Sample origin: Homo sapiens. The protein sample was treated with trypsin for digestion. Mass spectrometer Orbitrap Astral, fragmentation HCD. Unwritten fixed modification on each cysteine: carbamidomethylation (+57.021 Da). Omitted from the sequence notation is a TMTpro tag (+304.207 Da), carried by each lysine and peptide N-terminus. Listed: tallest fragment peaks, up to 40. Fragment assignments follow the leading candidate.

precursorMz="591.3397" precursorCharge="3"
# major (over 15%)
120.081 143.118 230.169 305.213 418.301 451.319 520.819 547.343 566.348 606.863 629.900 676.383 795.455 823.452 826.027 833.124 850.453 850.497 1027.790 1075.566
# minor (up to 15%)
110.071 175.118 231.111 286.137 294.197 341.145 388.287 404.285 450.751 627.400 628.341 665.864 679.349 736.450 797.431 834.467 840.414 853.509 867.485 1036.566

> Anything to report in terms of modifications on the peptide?
Negative.

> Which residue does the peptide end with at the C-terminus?
Lysine, i.e. K.

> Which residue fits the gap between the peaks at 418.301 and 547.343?
That is a gap of 129.042, so it matches glutamate (E) (residue mass 129.043).

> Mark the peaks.
451.319,y1
566.348,y2
736.450,y4
850.497,y5
418.301,b1
547.343,b2
676.383,b3
823.452,b4
1036.566,b6
1075.566,b7-H2O
795.455,a4
120.081,imm. F
305.213,intact tag

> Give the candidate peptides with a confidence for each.
LEEFVNGLDK
Probability: 0.99

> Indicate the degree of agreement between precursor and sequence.
A theoretical m/z of 591.3410 puts the error at -2.3 ppm.

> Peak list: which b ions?
b1, b2, b3, b4 and b6.

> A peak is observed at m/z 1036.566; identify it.
Peak m/z 1036.566 -> b6: the first 6 residues (LEEFVN), charge 1+.